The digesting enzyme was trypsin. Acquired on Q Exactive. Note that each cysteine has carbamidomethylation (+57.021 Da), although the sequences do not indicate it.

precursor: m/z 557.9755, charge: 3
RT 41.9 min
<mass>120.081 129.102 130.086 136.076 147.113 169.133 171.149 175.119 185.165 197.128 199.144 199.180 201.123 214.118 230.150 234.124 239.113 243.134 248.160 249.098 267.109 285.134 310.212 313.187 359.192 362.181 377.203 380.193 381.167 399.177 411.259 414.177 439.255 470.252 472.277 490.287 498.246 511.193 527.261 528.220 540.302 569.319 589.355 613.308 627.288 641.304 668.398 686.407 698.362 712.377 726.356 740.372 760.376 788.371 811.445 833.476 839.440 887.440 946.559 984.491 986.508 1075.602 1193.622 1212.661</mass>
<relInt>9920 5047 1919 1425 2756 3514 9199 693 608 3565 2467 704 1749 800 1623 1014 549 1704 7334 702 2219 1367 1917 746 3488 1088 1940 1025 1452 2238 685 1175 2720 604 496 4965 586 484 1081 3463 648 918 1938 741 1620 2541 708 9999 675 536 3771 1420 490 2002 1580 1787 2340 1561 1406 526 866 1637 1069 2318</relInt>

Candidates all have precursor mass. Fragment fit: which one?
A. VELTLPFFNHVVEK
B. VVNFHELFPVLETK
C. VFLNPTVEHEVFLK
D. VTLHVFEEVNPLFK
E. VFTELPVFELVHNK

B fits best.

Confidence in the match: 99%
Peak labels: Imm-F at 120.081 | y1-H2O at 129.102 | y1-NH3 at 130.086 | y1 at 147.113 | int. PV-CO at 169.133 | a2 at 171.149 | int. PV at 197.128 | b2 at 199.144 | int. VN at 214.118 | y2-H2O at 230.150 | int. HE-CO at 239.113 | int. EL at 243.134 | y2 at 248.160 | int. HE-H2O at 249.098 | int. HE at 267.109 | int. FH at 285.134 | int. PVL at 310.212 | b3 at 313.187 | y3-H2O at 359.192 | int. HEL-H2O at 362.181 | y3 at 377.203 | int. HEL at 380.193 | int. NFH at 399.177 | int. FHE at 414.177 | int. PVLE at 439.255 | y4-H2O at 472.277 | y4 at 490.287 | int. VNFH at 498.246 | int. FHEL at 527.261 | int. NFHE at 528.220 | int. PVLET at 540.302 | y5 at 589.355 | y6-H2O at 668.398 | y6 at 686.407 | a6 at 698.362 | b6 at 726.356 | a7 at 811.445 | y7 at 833.476 | b7 at 839.440 | y8 at 946.559 | b8 at 986.508 | y9 at 1075.602 | y10 at 1212.661